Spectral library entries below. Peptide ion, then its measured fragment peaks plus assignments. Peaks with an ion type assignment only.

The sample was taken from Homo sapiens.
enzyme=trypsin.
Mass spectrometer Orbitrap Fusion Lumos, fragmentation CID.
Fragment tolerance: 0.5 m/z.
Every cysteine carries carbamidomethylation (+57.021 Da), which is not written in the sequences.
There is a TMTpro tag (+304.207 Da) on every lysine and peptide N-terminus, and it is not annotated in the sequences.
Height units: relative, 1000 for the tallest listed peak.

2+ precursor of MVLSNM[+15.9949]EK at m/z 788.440
```text
    <779.66, 1000> precursor-H2O++
    <648.41, 501> b3
    <535.37, 482> b2
    <1041.67, 482> y6
    <928.41, 388> y5
    <451.35, 357> y1
    <436.30, 344> b1
    <1140.56, 322> y7
    <1125.68, 253> b7
```
Certainty: 99%

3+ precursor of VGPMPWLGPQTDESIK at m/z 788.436
```text
    <948.37, 1000> b15-H2O++
    <451.35, 795> y1
    <611.57, 321> y8++
    <640.07, 299> y9++
    <689.39, 290> b4
    <1085.64, 284> b7
    <900.73, 222> b14++
    <564.43, 217> y2
    <972.61, 208> b6
    <838.23, 206> y12++
    <857.20, 205> b13++
    <1086.76, 196> b7 M+1
    <735.27, 193> b11++
    <651.46, 150> y3
    <1142.60, 143> b8
    <452.32, 141> y1 M+1
    <404.34, 131> b1
    <696.35, 124> y10++
    <980.82, 116> y15++
    <1143.73, 104> b8 M+1
    <1278.64, 83> y9
```
Certainty: 99%

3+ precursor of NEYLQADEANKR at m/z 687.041
```text
    <461.34, 1000> y5++
    <681.48, 695> precursor-H2O+++
    <1218.64, 536> y8-NH3
    <1138.57, 435> b7
    <675.28, 366> y9++
    <1219.64, 285> y8-NH3 M+1
    <1139.57, 193> b7 M+1
    <943.08, 182> b11++
    <419.42, 160> b1
    <711.21, 156> b3
    <396.86, 151> y4++
    <921.57, 131> y5
```
Certainty: 99%